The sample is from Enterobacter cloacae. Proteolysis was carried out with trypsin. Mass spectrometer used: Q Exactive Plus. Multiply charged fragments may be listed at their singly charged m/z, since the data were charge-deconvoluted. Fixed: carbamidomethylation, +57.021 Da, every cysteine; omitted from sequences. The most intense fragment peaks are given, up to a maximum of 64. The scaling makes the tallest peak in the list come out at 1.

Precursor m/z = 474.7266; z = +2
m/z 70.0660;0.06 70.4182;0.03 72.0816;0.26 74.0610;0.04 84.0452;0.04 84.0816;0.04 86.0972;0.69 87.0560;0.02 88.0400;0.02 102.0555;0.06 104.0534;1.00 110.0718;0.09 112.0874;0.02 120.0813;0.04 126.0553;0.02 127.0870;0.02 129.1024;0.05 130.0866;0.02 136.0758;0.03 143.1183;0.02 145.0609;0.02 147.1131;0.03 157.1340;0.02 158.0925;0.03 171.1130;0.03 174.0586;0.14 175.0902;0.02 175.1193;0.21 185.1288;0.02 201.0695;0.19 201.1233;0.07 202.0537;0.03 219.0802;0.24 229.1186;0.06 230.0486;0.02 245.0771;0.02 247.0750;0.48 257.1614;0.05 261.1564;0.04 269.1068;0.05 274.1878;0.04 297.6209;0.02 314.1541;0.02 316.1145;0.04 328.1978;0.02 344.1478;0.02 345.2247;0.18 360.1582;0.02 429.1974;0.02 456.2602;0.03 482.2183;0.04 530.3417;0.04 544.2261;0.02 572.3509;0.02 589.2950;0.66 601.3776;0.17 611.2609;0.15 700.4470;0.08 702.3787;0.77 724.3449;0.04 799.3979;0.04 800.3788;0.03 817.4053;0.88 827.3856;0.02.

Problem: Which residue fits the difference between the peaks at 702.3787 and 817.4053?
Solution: Spacing 115.0266 -> aspartate (D), residue mass 115.0269.

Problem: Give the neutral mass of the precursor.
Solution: (m/z − 1.00728) × 2 = 947.439 Da.

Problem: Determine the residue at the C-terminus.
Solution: That is arginine (R).

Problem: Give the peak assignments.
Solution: {"72.0816": "immonium V", "84.0452": "immonium E-H2O", "86.0972": "immonium L/I", "88.0400": "immonium D", "102.0555": "immonium E", "104.0534": "immonium M", "112.0874": "immonium R-NH3", "143.1183": "int AV-CO", "158.0925": "y1-NH3", "171.1130": "int AV", "175.1193": "y1", "201.1233": "int DL-CO", "219.0802": "a2", "229.1186": "int DL", "245.0771": "int DE", "247.0750": "b2", "257.1614": "y2-NH3", "274.1878": "y2", "316.1145": "int DEA", "328.1978": "y3-NH3", "344.1478": "int DLD", "345.2247": "y3", "360.1582": "b3", "429.1974": "int LDEA", "456.2602": "y4-H2O", "589.2950": "y5", "702.3787": "y6", "799.3979": "y7-H2O", "800.3788": "y7-NH3", "817.4053": "y7"}

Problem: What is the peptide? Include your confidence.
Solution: MDLDEAVR - near certain